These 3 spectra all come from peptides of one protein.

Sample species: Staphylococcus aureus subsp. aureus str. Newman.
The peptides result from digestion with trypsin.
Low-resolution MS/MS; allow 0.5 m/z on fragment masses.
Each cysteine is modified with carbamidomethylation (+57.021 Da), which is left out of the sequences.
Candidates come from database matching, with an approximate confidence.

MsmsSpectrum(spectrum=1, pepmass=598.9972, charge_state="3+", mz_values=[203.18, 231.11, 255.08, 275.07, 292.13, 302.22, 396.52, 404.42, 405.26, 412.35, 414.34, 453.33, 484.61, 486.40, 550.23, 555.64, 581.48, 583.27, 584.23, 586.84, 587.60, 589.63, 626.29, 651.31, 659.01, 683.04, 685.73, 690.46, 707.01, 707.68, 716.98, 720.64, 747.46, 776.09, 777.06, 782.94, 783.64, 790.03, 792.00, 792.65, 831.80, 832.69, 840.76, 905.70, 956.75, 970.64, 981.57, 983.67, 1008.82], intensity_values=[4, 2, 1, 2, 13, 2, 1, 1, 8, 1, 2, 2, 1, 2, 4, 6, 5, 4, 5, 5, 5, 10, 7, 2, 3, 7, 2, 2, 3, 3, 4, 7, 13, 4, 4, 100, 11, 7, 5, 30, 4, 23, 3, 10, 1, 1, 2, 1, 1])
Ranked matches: {"MVAELER[+10.0083]PYILVTDK[+8.0142]": "near certain"}
Interpreted peaks: [(203.18, "a2+"), (231.11, "b2+"), (292.13, "y5++"), (302.22, "b3+"), (550.23, "b9++"), (583.27, "y5+"), (626.29, "y10++"), (683.04, "y11++"), (747.46, "y12++"), (782.94, "y13++"), (832.69, "y14++")]

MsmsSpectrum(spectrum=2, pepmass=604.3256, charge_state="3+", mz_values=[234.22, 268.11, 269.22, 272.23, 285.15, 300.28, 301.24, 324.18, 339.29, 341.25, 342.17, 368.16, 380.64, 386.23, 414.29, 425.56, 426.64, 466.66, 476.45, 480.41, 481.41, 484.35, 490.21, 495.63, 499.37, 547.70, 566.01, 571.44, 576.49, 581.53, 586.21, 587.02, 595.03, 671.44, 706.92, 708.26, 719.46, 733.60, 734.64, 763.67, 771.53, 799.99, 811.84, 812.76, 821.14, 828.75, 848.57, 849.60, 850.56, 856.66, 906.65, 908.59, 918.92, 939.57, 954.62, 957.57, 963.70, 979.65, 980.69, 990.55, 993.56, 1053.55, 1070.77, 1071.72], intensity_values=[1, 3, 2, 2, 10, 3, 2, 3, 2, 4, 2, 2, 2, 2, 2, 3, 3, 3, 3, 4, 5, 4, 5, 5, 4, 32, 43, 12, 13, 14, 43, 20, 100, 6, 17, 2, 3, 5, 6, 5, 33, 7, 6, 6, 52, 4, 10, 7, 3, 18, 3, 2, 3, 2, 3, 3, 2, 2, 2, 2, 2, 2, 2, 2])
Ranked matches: {"VAVEALHENSQK[+8.0142]VENK[+8.0142]": "near certain"}
Interpreted peaks: [(547.70, "y14+++"), (571.44, "y15+++"), (671.44, "y11++"), (706.92, "y12++"), (771.53, "y13++"), (821.14, "y14++"), (848.57, "y7+"), (856.66, "y15++")]

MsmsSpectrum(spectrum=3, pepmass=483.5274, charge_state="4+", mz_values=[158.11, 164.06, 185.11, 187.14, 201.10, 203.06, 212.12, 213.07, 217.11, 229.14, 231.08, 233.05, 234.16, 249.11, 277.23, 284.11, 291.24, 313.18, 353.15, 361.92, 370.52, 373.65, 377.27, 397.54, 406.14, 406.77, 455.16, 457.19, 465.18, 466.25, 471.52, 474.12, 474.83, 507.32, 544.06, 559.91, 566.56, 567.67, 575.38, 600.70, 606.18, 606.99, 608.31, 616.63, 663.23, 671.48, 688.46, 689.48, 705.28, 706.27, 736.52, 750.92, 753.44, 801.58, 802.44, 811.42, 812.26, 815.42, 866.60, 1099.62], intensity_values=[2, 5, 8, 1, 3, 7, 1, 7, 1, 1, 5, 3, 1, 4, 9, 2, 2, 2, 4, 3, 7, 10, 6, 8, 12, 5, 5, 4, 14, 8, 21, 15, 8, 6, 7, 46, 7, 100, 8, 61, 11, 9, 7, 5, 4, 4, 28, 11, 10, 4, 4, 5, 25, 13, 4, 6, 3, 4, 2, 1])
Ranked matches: {"MVAELER[+10.0083]PYILVTDK[+8.0142]K[+8.0142]": "near certain"}
Interpreted peaks: [(203.06, "a2+"), (213.07, "b2-H2O+"), (231.08, "b2+"), (291.24, "y2+"), (406.14, "y3+"), (507.32, "y4+"), (567.67, "y14+++"), (600.70, "y15+++"), (606.18, "y5+"), (663.23, "b11++"), (750.92, "y12++")]

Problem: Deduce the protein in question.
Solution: Chaperonin GroEL (groEL, A6QIM7).

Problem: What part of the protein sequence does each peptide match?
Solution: VAVEALHENSQKVENK (125-140), MVAELERPYILVTDK (209-223), MVAELERPYILVTDKK (209-224).

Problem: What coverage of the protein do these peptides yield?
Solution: 32 of its 538 residues (6%).